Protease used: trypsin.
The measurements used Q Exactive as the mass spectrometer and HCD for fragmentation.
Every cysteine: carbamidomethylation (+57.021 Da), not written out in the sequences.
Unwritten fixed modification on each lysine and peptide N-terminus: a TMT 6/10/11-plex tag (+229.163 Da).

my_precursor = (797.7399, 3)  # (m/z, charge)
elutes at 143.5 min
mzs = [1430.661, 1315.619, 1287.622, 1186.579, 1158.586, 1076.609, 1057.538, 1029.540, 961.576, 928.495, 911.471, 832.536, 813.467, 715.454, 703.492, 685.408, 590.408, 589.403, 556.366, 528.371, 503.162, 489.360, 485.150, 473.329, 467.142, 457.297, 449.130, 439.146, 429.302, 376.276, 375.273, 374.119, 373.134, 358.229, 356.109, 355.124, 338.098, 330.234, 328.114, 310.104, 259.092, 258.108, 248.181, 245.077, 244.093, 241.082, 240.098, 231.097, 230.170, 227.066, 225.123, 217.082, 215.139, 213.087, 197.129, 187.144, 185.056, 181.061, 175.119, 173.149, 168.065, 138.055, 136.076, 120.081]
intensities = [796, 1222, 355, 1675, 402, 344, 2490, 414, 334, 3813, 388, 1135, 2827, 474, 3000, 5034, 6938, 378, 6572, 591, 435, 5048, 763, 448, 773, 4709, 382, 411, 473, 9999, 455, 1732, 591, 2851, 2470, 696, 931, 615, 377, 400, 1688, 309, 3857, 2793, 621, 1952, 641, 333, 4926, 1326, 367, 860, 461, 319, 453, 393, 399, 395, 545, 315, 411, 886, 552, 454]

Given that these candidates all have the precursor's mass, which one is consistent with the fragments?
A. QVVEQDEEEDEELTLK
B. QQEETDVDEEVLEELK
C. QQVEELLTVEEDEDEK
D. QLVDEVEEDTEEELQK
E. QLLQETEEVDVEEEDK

A, sequence QVVEQDEEEDEELTLK. How many b and y ions match? 17 for A, 3 for B, 2 for C, 3 for D and 2 for E.

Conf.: 90%
Fragment annotation:
m/z 187.144: int(LT-CO)
m/z 197.129: int(LT-H2O)
m/z 215.139: int(LT)
m/z 217.082: int(DE-CO)
m/z 227.066: int(DE-H2O)
m/z 230.170: intact tag
m/z 231.097: int(EE-CO)
m/z 240.098: int(EQ-H2O)
m/z 241.082: int(EE-H2O)
m/z 244.093: int(QD)
m/z 245.077: int(DE)
m/z 258.108: int(EQ)
m/z 259.092: int(EE)
m/z 330.234: a1
m/z 355.124: int(EQD-H2O)
m/z 356.109: int(DEE-H2O)
m/z 358.229: b1
m/z 373.134: int(EQD)
m/z 374.119: int(DEE)
m/z 376.276: y1
m/z 429.302: a2
m/z 457.297: b2
m/z 489.360: y2
m/z 503.162: int(DEEE)
m/z 528.371: a3
m/z 556.366: b3
m/z 590.408: y3
m/z 685.408: b4
m/z 703.492: y4
m/z 813.467: b5
m/z 832.536: y5
m/z 911.471: b6-NH3
m/z 928.495: b6
m/z 961.576: y6
m/z 1029.540: a7
m/z 1057.538: b7
m/z 1076.609: y7
m/z 1158.586: a8
m/z 1186.579: b8
m/z 1287.622: a9
m/z 1315.619: b9
m/z 1430.661: b10